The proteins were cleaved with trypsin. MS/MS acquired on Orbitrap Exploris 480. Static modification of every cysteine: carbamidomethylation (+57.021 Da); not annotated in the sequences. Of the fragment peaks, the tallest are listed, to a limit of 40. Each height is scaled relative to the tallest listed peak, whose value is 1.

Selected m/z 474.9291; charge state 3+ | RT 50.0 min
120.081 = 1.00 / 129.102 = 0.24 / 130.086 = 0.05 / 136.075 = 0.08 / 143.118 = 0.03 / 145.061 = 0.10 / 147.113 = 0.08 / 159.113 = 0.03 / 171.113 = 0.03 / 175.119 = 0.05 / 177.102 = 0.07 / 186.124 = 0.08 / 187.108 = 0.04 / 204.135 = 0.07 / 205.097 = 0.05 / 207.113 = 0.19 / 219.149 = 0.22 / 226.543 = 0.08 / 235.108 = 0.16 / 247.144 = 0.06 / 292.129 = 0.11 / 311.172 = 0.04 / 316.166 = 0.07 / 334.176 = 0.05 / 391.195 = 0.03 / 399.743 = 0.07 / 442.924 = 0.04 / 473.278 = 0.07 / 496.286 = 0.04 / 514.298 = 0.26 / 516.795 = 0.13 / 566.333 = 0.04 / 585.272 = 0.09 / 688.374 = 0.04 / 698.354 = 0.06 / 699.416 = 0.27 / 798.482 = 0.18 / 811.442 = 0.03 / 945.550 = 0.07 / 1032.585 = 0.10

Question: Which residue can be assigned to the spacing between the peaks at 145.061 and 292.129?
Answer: Subtraction gives 147.068, which matches the residue mass of phenylalanine (F) (147.068).

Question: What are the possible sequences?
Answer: SGFVSFVGKPNVGK (prob. 99%)

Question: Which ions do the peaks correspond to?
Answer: 120.081 [Imm-F], 129.102 [y(1)-H2O], 130.086 [y(1)-NH3], 145.061 [b(2)], 147.113 [y(1)], 177.102 [internal-GF-CO], 186.124 [y(2)-H2O], 187.108 [y(2)-NH3], 204.135 [y(2)], 205.097 [internal-GF], 207.113 [internal-SF-CO], 219.149 [internal-FV-CO], 235.108 [internal-SF], 247.144 [internal-FV], 292.129 [b(3)], 311.172 [internal-PNV], 316.166 [internal-FVS-H2O], 334.176 [internal-FVS], 391.195 [b(4)], 399.743 [y(8)++], 473.278 [y(9)++], 514.298 [y(5)], 516.795 [y(10)++], 566.333 [y(11)++], 699.416 [y(7)], 798.482 [y(8)], 945.550 [y(9)], 1032.585 [y(10)]

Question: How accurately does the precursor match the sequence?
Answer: theoretical_mz=474.9295; error=-0.9 ppm.

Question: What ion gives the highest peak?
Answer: The signal at m/z 120.081 corresponds to Imm-F, namely the immonium ion of phenylalanine.

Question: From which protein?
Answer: GTPase Era (era, H9UA40), residues 3 to 16.